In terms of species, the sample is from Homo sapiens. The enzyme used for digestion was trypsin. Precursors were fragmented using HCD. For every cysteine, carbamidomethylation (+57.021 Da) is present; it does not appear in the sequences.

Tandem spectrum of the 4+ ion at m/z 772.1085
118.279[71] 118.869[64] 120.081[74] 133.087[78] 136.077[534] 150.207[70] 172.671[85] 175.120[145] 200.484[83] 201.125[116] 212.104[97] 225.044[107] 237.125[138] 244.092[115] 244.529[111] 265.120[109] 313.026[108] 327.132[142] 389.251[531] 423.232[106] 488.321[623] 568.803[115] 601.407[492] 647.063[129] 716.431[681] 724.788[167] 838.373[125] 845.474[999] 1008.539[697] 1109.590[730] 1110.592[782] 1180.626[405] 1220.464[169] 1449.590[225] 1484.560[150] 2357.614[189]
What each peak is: 175.12 = y1 +R, 389.25 = y3 +TL, 488.32 = y4 +V, 601.41 = y5 +I, 716.43 = y6 +D, 845.47 = y7 +E, 1008.54 = y8 +Y, 1109.59 = y9 +T, 1180.63 = y10 +A, 1220.46 = b11, 724.79 = b13^2 +LD, 201.13 = int. VT, 237.13 = int. TY-CO, 244.09 = int. DQ, 265.12 = int. TY, 136.08 = Imm-Y, 1110.59 = y9 13C
Likeliest peptide: AGMEEDHTYEGLDIDQTATYEDIVTLR
Match confidence: fairly confident, 90%
Precursor error: +5.8 ppm
From protein: B-cell antigen receptor complex-associated protein beta chain (CD79B, P40259)
Location: 188-214
Species: Homo sapiens
Residues whose order the peaks leave open: A1-G11, L12-D13, I14-T17, T25-L26